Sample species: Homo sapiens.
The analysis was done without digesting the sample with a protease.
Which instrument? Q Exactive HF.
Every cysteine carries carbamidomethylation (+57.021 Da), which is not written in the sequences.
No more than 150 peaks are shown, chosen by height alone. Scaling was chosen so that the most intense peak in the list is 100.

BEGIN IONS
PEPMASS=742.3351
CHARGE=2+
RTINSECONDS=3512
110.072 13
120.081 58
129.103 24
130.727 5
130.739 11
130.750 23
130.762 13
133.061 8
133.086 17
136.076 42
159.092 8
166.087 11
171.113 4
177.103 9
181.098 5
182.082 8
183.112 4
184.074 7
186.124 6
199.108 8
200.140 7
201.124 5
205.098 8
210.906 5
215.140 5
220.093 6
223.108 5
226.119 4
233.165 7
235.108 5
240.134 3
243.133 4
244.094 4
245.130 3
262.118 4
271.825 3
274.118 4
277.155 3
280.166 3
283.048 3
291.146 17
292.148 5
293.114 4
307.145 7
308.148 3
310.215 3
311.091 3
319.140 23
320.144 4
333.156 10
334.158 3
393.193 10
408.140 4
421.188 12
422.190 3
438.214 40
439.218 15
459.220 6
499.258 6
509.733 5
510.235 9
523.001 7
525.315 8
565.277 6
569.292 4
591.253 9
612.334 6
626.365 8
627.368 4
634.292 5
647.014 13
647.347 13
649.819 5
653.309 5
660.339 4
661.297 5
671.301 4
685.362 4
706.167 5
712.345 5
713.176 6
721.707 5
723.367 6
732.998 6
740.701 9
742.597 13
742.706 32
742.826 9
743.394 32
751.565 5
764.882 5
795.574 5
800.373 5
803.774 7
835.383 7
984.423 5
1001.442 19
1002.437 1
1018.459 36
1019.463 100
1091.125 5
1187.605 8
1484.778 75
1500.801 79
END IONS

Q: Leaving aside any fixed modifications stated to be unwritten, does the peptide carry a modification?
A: No.

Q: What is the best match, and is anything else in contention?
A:
- FGGGFPSGSVHSFSN: very high

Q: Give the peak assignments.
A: 120.081: Imm-F; 1018.459: y10; 319.140: b4; 1001.442: y10-17; 291.146: a4; 110.072: Imm-H; 591.253: y5; 177.103: a2; 205.098: b2; 133.061: y1; 220.093: y2; 509.733: y10^2+; 292.148: a4 iso1; 320.144: b4 iso1; 262.118: b3; 1002.437: y10-17 iso1

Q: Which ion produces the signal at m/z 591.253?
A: The ion observed at m/z 591.253 is y5. It represents the last 5 residues (HSFSN), charge 1+.

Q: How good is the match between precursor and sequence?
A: The m/z should be 742.3337 in theory, so the error is +1.9 ppm.

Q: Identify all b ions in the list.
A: b2, b3 and b4.

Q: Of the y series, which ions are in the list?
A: y1, y2, y5 and y10.